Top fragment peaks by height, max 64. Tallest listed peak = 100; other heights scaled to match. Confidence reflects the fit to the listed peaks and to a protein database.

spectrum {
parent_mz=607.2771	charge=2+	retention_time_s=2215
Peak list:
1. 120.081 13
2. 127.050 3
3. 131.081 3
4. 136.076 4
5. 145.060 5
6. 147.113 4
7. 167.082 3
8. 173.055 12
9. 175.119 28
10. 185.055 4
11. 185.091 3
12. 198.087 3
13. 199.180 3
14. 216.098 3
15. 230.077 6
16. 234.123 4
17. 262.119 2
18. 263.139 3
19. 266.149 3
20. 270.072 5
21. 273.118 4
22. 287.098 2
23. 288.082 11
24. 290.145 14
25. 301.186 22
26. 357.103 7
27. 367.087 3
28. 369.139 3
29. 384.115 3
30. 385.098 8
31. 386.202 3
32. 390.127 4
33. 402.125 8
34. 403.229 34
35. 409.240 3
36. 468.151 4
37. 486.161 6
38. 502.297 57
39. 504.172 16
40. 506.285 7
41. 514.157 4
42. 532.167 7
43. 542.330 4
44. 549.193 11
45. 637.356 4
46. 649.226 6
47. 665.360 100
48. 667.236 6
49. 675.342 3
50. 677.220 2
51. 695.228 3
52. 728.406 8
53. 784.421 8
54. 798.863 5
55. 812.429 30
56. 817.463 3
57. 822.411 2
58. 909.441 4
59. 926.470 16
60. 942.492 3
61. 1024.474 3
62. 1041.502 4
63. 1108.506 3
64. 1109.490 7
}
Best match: DGDNFYVIDR
Probability: 99%
Modified residues: none
Molecular formula: C53H76N14O19
Mass error: -1.2 ppm
Backbone bonds with an ion: 8 of 9
Taxon: Homo sapiens
Observed mass: 1212.540 Da
Order taken from the database: D1-G2
Assigned peaks: immonium F 120.081, immonium Y 136.076, a2 145.060, b2 173.055, y1 175.119, DN internal 230.077, NF-CO internal 234.123, NF internal 262.119, YV internal 263.139, b3-H2O 270.072, y2-NH3 273.118, GDN internal 287.098, b3 288.082, y2 290.145, b4-H2O 384.115, b4-NH3 385.098, y3-NH3 386.202, b4 402.125, y3 403.229, y4 502.297, b5-NH3 532.167, b5 549.193, y5 665.360, b6-NH3 695.228, y6 812.429, y7-NH3 909.441, y7 926.470, y8-NH3 1024.474, y8 1041.502

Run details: Organism(s): Homo sapiens. Fragmentation by HCD.